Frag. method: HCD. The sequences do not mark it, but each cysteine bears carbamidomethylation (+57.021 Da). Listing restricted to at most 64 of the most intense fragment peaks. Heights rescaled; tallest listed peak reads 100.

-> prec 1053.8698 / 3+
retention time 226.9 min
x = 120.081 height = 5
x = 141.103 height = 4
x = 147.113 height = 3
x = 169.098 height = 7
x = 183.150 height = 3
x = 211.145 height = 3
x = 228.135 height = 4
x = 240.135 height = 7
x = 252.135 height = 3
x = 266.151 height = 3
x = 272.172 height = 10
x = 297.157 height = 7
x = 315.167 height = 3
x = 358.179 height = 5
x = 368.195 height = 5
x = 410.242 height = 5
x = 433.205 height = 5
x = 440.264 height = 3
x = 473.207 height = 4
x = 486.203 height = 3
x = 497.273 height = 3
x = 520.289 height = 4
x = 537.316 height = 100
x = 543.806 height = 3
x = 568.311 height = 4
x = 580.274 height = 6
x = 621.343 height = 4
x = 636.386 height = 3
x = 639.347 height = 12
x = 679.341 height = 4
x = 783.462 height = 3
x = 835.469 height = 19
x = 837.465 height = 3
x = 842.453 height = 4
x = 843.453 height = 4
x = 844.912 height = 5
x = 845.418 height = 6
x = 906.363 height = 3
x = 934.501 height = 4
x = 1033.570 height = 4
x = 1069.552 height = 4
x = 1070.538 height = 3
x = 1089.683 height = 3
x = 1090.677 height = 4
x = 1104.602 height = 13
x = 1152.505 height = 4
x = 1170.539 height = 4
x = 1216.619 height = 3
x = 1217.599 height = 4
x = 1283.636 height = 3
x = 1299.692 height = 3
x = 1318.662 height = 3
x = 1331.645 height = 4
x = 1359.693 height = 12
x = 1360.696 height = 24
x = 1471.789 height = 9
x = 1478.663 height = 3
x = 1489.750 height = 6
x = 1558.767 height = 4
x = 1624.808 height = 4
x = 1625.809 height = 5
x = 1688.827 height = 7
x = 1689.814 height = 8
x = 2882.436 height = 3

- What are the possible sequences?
  PAAGLSAAPVPTAPAAGAPLM(ox)DFGNDFVPPAPR
Chance of being right: 99%

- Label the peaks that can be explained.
  120.08  immonium F
141.10  a2
169.10  b2
183.15  internal PL-CO
211.15  internal PL
240.14  b3
266.15  internal PPA
272.17  y2
297.16  b4
358.18  internal PLM(ox)
368.20  internal PAAGA
410.24  b5
440.26  y4
473.21  internal PLM(ox)D
497.27  b6
520.29  y5-NH3
537.32  y5
568.31  b7
621.34  b8-H2O
636.39  y6
639.35  b8
783.46  y7
835.47  b10
844.91  y15++
845.42  y15++ isotope
1033.57  b12
1069.55  y10
1104.60  b13
1216.62  y11
1331.65  y12
1471.79  b18
1478.66  y13
1624.81  y15-CH4SO
1625.81  y15-CH4SO isotope
1688.83  y15

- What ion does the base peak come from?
  Assignment for m/z 537.316: y5, i.e. the last 5 residues (PPAPR), charge 1+.

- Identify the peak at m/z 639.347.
  The ion observed at m/z 639.347 is b8. It represents the first 8 residues (PAAGLSAA), charge 1+.

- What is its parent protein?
  Reticulon-4 (RTN4, Q9NQC3), residues 59 to 91.

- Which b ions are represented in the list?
  b2, b3, b4, b5, b6, b7, b8, b10, b12, b13 and b18.